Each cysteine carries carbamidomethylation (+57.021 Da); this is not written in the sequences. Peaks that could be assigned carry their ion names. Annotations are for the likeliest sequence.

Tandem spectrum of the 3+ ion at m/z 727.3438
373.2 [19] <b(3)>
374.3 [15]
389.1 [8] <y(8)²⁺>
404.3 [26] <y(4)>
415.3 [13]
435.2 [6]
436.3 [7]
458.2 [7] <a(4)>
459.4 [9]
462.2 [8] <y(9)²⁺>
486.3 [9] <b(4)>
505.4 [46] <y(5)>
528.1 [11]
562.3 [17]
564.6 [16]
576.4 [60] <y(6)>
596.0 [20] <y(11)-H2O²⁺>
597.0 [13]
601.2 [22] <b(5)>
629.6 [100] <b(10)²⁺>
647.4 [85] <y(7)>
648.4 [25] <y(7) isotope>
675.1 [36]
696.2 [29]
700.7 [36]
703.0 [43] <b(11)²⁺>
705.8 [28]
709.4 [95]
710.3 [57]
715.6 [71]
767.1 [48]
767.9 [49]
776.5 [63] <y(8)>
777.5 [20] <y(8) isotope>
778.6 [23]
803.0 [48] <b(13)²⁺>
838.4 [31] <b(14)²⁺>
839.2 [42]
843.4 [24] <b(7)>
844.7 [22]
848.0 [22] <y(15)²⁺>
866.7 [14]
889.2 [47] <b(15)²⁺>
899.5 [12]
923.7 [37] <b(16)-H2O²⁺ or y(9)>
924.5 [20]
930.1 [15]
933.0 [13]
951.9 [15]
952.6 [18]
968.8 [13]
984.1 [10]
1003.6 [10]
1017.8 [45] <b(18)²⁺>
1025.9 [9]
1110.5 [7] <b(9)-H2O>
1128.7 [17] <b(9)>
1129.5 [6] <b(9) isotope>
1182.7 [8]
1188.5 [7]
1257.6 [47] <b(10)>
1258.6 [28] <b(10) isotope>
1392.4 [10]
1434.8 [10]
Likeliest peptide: [Gln->pyro-Glu]-QNM[Oxidation]LDEIEREFEAATSGLK [99%]
Chemical formula: C92H146N24O35S | Calculated mass: 2179.0103 Da | Precursor error: -0.3 ppm | Bond coverage: 12 of 18 | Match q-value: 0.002 | Neutral mass: 2179.010 Da | Stretches of unproven order: Q1-M3, E6-I7, E8-R9, S16-L18

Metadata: The sample was taken from Arabidopsis thaliana. Digestion enzyme: trypsin. MS instrument: LTQ Orbitrap Velos. Fragment masses are of low resolution, good to about 0.5 m/z.